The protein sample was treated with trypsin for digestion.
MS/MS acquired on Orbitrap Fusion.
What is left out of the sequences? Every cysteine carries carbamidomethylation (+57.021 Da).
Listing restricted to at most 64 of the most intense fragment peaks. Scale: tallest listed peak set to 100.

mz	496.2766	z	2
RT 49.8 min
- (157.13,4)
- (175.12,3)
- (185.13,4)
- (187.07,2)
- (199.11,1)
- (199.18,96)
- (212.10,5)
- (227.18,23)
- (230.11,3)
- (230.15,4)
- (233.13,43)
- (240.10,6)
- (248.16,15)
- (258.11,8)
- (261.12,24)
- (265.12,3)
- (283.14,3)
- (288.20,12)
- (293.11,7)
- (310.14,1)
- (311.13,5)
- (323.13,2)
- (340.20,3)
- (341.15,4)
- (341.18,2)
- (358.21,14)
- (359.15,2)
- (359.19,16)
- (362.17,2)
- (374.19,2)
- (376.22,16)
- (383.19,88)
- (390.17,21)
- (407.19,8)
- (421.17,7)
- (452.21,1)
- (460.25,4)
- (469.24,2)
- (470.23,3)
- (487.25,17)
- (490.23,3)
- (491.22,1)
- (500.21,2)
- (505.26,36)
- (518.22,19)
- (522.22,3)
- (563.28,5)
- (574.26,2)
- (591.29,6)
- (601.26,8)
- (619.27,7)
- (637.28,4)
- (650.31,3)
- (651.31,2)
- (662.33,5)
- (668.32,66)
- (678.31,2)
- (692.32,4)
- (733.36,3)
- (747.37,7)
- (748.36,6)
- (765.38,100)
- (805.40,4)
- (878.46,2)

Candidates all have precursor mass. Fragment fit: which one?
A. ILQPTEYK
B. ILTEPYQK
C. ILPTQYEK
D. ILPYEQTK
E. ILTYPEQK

D = ILPYEQTK.

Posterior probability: 99%
Assignments:
765.38 → y6
199.18 → a2
383.19 → y6^2
668.32 → y5
233.13 → int PY-CO
505.26 → y4
261.12 → int PY
227.18 → b2
390.17 → int PYE
518.22 → int PYEQ
487.25 → y4-H2O
359.19 → y3-NH3
376.22 → y3
248.16 → y2
358.21 → y3-H2O
258.11 → int EQ
747.37 → y6-H2O
421.17 → int YEQ
293.11 → int YE
619.27 → int PYEQT
240.10 → int EQ-H2O
212.10 → int QT-H2O
230.15 → y2-H2O
341.15 → int EQT-H2O
650.31 → y5-H2O
230.11 → int QT
522.22 → int YEQT
265.12 → int YE-CO
374.19 → y6-H2O^2
878.46 → y7
359.15 → int EQT